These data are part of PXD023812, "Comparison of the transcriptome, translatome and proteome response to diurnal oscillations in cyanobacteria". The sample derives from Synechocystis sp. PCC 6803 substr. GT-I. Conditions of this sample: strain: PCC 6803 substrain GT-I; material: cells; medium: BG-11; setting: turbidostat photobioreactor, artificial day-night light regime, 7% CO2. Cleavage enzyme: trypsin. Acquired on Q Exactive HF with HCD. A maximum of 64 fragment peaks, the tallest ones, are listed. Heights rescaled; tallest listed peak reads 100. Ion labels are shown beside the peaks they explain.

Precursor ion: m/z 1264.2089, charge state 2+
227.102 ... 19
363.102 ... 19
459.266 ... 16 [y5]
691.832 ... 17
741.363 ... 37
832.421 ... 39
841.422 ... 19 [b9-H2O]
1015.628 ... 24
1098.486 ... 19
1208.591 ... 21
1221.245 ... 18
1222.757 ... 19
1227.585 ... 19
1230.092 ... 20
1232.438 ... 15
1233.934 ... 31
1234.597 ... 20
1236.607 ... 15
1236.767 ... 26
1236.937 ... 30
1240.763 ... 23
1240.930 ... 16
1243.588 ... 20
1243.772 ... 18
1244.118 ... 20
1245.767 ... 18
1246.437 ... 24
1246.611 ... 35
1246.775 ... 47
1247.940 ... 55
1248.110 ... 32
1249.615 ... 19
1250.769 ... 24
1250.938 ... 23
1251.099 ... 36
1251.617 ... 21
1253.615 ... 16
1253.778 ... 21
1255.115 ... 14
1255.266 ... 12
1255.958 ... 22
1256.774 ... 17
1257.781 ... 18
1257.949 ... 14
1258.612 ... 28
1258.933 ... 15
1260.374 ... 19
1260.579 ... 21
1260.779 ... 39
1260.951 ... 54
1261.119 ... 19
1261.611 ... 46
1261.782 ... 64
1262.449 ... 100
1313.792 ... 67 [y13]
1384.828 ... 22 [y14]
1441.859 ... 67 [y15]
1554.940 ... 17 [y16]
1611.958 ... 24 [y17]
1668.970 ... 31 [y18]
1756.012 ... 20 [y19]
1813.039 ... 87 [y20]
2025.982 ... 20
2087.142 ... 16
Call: AASVLC[+57.0215]IGSGGLGAPLLLYLAAAGVGR, 90%
Formula: C113H191N31O32S; Matched intensity: 21%; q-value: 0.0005; Protein match: Probable adenylyltransferase/sulfurtransferase MoeZ (moeB, P74344); Neutral mass: 2526.403 Da; Order not shown by the fragments: A1-I7, P15-A22, A23-R27